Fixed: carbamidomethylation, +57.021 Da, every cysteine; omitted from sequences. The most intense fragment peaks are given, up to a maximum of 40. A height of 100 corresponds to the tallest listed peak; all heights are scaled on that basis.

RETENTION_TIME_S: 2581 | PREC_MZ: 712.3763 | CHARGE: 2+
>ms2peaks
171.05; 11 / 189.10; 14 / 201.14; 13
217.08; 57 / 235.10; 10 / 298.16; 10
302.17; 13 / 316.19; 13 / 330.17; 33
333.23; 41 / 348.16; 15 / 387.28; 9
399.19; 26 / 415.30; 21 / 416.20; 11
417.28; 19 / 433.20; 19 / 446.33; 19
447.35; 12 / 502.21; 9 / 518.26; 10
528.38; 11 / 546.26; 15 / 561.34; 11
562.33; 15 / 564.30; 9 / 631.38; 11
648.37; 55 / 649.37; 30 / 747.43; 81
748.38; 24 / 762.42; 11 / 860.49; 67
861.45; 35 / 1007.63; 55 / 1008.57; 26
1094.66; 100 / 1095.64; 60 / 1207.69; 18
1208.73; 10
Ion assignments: {"a2": 189.10, "b2": 217.08, "a3": 302.17, "y2-NH3": 316.19, "b3": 330.17, "y2": 333.23, "b4-H2O": 399.19, "b4": 417.28, "y3": 446.33, "b5-H2O": 546.26, "y4": 561.34, "b5": 564.30, "y5-NH3": 631.38, "y5": 648.37, "y5 isotope": 649.37, "y6": 747.43, "y6 isotope": 748.38, "y7": 860.49, "y7 isotope": 861.45, "y8": 1007.63, "y8 isotope": 1008.57, "y9": 1094.66, "y9 isotope": 1095.64, "y10": 1207.69, "y10 isotope": 1208.73}
Potential peptides:
* TDISFIVSDIWK, probability 0.99
Formula: C67H102N14O20 | Calculated monoisotopic mass: 1422.7395 Da | Error: -1.0 ppm | Explained intensity: 82% | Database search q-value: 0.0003 | Neutral mass: 1422.738 Da | Order taken from the database: T1-D2, W11-K12

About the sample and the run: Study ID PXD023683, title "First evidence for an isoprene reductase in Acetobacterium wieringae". Sample details: organism: enrichment culture (Acetobacterium wieringae and Comamonas sp.); material: cells; medium: H2/bicarbonate minimal medium; treatment: isoprene; time: 10 days. Proteins were subjected to digestion with trypsin. Mass spectrometer Orbitrap Fusion Lumos, fragmentation HCD. Fragment masses are of low resolution, good to about 0.5 m/z.